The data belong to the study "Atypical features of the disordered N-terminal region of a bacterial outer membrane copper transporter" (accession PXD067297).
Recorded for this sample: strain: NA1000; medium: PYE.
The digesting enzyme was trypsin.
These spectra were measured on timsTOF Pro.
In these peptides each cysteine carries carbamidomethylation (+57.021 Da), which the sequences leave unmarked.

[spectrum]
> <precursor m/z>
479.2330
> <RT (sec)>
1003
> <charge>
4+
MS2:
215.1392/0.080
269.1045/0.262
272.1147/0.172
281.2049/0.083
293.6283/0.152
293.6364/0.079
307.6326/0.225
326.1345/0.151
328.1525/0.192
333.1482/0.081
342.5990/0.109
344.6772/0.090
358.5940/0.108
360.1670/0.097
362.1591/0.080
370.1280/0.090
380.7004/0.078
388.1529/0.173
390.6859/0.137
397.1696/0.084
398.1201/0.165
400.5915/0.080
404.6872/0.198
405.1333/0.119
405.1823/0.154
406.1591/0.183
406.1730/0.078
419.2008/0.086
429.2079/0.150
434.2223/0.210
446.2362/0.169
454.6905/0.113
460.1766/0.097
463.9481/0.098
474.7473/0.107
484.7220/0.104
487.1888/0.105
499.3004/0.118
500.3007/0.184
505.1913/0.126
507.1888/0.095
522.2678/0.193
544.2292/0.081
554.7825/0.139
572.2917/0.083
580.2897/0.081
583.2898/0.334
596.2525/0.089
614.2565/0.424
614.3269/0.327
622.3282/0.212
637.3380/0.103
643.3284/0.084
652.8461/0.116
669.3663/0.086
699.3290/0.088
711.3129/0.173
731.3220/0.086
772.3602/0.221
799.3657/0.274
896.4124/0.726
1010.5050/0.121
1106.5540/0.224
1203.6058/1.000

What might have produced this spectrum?
HMHHAPPPIPTDHAAER 99%

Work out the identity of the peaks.
446.24: y(4)
583.29: y(5)
799.37: y(7)
896.41: y(8)
1106.55: y(10)
1203.61: y(11)
434.22: y(12)+++
269.10: b(2)
406.16: b(3)
272.11: b(4)++
614.26: b(5)
307.63: b(5)++
711.31: b(6)
404.69: b(7)++
429.21: y(4)-NH3
388.15: b(3)-H2O
596.25: b(5)-H2O

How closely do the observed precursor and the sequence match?
With a calculated m/z of 479.2351, the error comes to -4.5 ppm.

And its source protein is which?
Copper resistance protein B (CCNA_01016, A0A0H3C699), residues 71 to 87.